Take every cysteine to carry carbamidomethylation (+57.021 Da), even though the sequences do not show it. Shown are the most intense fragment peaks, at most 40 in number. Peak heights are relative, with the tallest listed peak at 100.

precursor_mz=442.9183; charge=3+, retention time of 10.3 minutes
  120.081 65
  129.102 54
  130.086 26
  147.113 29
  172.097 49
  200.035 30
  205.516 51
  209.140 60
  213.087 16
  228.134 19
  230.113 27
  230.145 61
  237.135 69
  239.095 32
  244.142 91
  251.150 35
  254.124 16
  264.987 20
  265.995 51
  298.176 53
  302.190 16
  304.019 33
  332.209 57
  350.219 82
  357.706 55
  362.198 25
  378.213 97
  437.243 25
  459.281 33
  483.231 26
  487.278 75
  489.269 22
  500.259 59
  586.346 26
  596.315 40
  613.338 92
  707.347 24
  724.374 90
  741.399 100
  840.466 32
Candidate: HVLHVQLNRPN
ID confidence: 99%
Competing matches: none close
Modified residues: none; Monoisotopic mass: 1325.7317 Da; Mass error: +1.1 ppm; Share of listed intensity explained: 61%; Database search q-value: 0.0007; Source protein: Delta(3,5)-Delta(2,4)-dienoyl-CoA isomerase, mitochondrial (ECH1, Q13011); Residues: 66-76; Taxon: Homo sapiens; Measured neutral mass: 1325.733 Da; Peptide ends: one end was not made by the enzyme; Order not shown by the fragments: H1-V2, N8-R9, P10-N11
Annotation: [(741.40, "y6"), (613.34, "y5"), (244.14, "b4^2+"), (724.37, "y6-NH3"), (350.22, "b3"), (487.28, "b4"), (237.14, "b2"), (209.14, "a2"), (500.26, "y4"), (332.21, "b3-H2O"), (357.71, "b6^2+"), (596.32, "y5-NH3"), (251.15, "int. LH"), (459.28, "a4"), (840.47, "y7"), (230.11, "y2"), (483.23, "y4-NH3"), (586.35, "b5"), (437.24, "prec-NH3^3+"), (489.27, "y8^2+"), (228.13, "int. VQ"), (213.09, "y2-NH3")]

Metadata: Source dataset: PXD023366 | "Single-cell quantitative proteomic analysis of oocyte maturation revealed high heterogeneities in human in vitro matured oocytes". The sample is from Homo sapiens. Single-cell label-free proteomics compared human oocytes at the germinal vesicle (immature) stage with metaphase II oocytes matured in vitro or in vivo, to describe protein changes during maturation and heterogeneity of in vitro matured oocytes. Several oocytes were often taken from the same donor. Sample details: material: oocyte (single cell); time: germinal vesicle stage; treatment: none (immature). Protease for the digest: trypsin. The mass spectrometer used was Q Exactive HF, with HCD as the fragmentation method.